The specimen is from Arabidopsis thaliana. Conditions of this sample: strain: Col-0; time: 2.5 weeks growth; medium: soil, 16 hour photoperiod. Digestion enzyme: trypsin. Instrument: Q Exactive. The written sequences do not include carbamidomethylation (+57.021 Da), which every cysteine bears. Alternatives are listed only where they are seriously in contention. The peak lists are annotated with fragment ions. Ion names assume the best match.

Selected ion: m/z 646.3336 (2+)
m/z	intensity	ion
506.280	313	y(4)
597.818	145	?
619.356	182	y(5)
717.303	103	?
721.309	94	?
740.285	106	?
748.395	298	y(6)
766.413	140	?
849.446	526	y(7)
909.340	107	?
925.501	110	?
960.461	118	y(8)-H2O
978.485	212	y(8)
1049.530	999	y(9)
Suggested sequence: EIAETEISLMR [0.99]
PTMs: none | Molecular formula: C54H94N14O20S | Mass error: +2.9 ppm | Intensity explained: 77% | Cleavages seen: 6 of 10 | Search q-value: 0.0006 | Neutral mass: 1290.653 Da | Order not shown by the fragments: E1-I2, S8-R11